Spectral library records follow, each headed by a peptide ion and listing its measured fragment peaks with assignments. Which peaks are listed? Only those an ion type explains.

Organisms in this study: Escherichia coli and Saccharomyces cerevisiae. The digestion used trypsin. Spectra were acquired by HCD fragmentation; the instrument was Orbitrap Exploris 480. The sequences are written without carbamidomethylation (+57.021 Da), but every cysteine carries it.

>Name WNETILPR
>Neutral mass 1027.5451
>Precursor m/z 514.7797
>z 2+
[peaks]
158.0937 (2) y1-NH3
159.0916 (100) Imm-W
175.1189 (10) y1
215.1393 (3) internal TI
244.0931 (4) internal NE
255.1449 (16) y2-NH3
272.1713 (36) y2
273.1345 (3) a2
284.1029 (38) b2-NH3
301.1294 (12) b2
344.1790 (2) internal ETI
345.1418 (2) internal NET
368.2297 (4) y3-NH3
385.2553 (32) y3
413.1441 (6) b3-NH3
498.3396 (37) y4
506.2651 (3) p-NH3++
599.3862 (47) y5
710.4211 (10) y6-H2O
728.4293 (58) y6
824.4626 (4) y7-H2O
825.4510 (14) y7-NH3
842.4722 (60) y7
Posterior probability: 99%

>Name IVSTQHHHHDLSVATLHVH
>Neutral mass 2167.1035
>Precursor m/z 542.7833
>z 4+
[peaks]
156.0768 (100) y1
185.1648 (88) a2
213.1600 (23) b2
237.1342 (15) y2-H2O
255.1458 (27) y2
392.2041 (18) y3
505.2909 (14) y4
540.2415 (10) internal QHHH
596.7870 (17) b10++
606.3333 (18) y5
652.6595 (21) y17+++
653.3229 (23) b11++
677.3718 (25) y6
687.8362 (26) b12-H2O++
688.3293 (22) b12-NH3++
823.4230 (10) b15-H2O++
863.4752 (9) y8
Posterior probability: 99%

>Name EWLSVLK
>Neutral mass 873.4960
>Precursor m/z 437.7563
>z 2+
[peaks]
129.1021 (28) y1-H2O
130.0861 (20) y1-NH3
147.1127 (49) y1
159.0918 (9) Imm-W
159.1126 (8) internal SV-CO
173.1286 (2) internal LS-CO
183.1125 (3) internal LS-H2O
187.1079 (16) internal SV
201.1238 (10) internal LS
242.1867 (6) y2-H2O
260.1968 (71) y2
282.1810 (28) internal LSV-H2O
288.1332 (18) a2
298.1187 (33) b2-H2O
300.1934 (17) internal LSV
316.1285 (3) b2
359.2670 (16) y3
364.7208 (8) y6-NH3++
411.2029 (4) b3-H2O
446.2975 (100) y4
541.3679 (3) y5-H2O
559.3818 (69) y5
745.4534 (4) y6
Posterior probability: 99%

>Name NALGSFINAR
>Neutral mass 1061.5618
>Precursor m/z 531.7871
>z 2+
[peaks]
120.0807 (14) Imm-F
158.0923 (59) a2
171.1124 (4) internal LG
175.1187 (22) y1
186.0872 (49) b2
229.1269 (4) y2-NH3
242.1506 (3) internal ALG
271.1746 (3) a3
282.1434 (5) b3-NH3
299.1713 (22) b3
343.1707 (4) y3-NH3
360.1993 (9) y3
473.2847 (12) y4
620.3461 (11) y5
707.3801 (17) y6
746.3960 (5) y7-H2O
764.4047 (100) y7
877.4891 (44) y8
Posterior probability: 99%